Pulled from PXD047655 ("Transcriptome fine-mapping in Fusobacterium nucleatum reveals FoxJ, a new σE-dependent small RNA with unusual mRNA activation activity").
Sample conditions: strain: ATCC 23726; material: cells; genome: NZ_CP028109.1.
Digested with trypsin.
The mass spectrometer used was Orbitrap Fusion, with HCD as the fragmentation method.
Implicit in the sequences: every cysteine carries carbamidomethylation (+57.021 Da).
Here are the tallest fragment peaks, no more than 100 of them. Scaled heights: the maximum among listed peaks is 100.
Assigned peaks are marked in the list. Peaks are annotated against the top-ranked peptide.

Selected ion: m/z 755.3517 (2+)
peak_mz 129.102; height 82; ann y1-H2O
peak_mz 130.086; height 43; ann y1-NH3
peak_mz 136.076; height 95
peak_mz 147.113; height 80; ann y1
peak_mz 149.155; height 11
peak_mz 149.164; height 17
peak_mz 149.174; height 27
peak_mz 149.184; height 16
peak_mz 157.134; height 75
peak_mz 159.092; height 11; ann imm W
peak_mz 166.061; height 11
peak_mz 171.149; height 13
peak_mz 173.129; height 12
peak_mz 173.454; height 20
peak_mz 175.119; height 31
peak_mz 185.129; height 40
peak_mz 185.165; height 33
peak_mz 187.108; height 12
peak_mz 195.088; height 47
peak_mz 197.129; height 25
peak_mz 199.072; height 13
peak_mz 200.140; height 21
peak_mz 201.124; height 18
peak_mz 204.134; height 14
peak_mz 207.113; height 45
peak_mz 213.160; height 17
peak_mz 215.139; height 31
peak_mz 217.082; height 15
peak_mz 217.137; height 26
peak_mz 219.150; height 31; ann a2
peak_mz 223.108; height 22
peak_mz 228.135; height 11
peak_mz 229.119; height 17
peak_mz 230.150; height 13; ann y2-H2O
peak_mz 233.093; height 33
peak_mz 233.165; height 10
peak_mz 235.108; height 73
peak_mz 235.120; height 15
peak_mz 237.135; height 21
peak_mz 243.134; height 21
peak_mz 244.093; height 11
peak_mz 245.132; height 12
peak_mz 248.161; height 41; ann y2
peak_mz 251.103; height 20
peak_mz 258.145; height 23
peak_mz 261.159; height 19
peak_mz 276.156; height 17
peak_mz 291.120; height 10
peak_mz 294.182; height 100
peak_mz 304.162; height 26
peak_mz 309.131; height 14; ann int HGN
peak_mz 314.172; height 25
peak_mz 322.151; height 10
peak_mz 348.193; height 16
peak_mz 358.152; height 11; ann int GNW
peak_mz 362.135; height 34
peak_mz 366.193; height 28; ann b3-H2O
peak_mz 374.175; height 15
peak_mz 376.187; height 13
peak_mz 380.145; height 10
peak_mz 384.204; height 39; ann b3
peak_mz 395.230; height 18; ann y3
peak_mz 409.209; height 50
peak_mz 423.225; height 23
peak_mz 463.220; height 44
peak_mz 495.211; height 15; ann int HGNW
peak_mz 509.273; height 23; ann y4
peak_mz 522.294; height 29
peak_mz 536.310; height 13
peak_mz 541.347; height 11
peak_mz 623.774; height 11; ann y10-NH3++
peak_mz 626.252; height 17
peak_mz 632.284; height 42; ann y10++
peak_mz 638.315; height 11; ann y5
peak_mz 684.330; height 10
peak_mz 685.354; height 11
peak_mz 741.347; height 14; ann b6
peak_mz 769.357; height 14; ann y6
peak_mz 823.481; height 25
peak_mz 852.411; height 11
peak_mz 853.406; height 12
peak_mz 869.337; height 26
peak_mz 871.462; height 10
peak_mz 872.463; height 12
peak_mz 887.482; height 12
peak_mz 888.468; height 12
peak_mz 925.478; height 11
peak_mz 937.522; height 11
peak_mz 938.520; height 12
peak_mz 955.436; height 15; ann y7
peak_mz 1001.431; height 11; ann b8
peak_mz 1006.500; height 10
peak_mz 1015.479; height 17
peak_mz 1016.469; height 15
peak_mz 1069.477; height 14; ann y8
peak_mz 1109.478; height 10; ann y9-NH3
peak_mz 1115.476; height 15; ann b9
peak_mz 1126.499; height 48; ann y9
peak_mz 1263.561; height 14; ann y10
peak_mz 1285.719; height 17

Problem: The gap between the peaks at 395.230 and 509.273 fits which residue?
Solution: gap=114.043; residue=asparagine (N); residue mass=114.043

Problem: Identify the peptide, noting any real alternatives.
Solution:
* FVHGNWMENFTK	99%

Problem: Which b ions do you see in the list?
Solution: b3, b6, b8 and b9.

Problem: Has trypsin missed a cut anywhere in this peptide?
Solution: No, none.

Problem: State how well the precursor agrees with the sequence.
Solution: theoretical_mz=755.3508; error=+1.2 ppm.